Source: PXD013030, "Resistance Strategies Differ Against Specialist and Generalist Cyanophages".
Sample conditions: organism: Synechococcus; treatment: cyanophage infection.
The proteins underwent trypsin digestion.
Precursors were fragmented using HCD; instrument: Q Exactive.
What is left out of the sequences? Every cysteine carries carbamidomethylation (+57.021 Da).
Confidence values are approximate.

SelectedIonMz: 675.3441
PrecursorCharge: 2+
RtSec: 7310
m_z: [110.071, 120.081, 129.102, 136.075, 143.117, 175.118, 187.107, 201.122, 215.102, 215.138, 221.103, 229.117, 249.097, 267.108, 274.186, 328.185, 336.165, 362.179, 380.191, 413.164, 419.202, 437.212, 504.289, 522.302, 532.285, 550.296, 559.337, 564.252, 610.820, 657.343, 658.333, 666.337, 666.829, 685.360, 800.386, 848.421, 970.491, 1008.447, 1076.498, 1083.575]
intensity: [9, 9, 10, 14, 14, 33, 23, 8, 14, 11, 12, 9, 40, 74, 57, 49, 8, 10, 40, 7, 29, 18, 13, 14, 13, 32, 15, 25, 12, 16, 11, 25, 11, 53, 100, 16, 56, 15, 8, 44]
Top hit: EHLGLPNAEDVR (near certain, 99%)
Modified residues: none
Elemental formula: C57H92N18O20
Calculated monoisotopic mass: 1348.6735 Da
Error: +0.1 ppm
Intensity explained: 68%
Precursor neutral mass: 1348.674 Da
Order not shown by the fragments: P6-D10
Fragment matches: immonium H = 110.07, y1 = 175.12, internal DV-CO = 187.11, internal DV = 215.10, b2-H2O = 249.10, b2 = 267.11, y2 = 274.19, b3-H2O = 362.18, b3 = 380.19, b4-H2O = 419.20, b4 = 437.21, a5 = 522.30, b5-H2O = 532.29, b5 = 550.30, y11 2+ = 610.82, precursor-H2O 2+ = 666.34, precursor-NH3 2+ = 666.83, y7 = 800.39, y9 = 970.49, b10 = 1076.50, y10 = 1083.58